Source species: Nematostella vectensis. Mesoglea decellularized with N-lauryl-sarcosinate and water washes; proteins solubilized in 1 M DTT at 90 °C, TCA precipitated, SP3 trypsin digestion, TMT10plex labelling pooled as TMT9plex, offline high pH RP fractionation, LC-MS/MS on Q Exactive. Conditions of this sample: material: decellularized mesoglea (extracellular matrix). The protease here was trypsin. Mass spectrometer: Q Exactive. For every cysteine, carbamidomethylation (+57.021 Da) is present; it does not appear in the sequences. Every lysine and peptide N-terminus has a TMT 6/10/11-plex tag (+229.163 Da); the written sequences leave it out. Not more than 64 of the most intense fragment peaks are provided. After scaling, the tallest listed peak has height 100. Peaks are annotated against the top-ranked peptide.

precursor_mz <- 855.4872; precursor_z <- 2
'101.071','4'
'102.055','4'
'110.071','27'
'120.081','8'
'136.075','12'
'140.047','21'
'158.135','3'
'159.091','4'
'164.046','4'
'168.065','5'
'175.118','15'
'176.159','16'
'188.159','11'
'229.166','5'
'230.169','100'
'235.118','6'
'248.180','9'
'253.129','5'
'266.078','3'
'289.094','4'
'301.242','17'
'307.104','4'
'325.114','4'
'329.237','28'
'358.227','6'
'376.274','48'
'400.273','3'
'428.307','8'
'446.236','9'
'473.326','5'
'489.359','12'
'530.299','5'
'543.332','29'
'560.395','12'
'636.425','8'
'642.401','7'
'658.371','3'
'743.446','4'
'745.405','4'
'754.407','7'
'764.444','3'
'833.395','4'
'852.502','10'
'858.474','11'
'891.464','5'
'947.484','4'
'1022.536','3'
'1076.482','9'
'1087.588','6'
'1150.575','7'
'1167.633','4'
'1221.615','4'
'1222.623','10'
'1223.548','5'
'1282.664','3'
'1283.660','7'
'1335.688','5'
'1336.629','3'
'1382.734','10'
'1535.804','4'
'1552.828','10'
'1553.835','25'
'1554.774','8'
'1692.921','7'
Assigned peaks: tag ion = 230.17; y1 = 376.27; b3 = 543.33; b1 = 329.24; a1 = 301.24; imm. Y = 136.08; y3 = 560.40; y2 = 489.36; b6 = 858.47; y5 = 852.50; b2 = 428.31; b4 = 642.40; b8 = 1150.58; y8 = 1167.63; imm. E = 102.06; b9 = 1221.62; b5 = 743.45; y9 = 1282.66
Candidates:
1. VVDVTDYEAIK - 99%
Modifications: only the fixed ones | Chemical formula: C72[13C]8H130N14[15N]2O24 | Monoisotopic mass: 1708.9653 Da | Mass error: -3.2 ppm | Cleavages seen: 9 of 10 | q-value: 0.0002 | Protein match: Dehydrogenase/reductase SDR family member 6 (NEMVEDRAFT_v1g98246, A7RYX9) | Protein positions: 66-76 | Precursor neutral mass: 1708.960 Da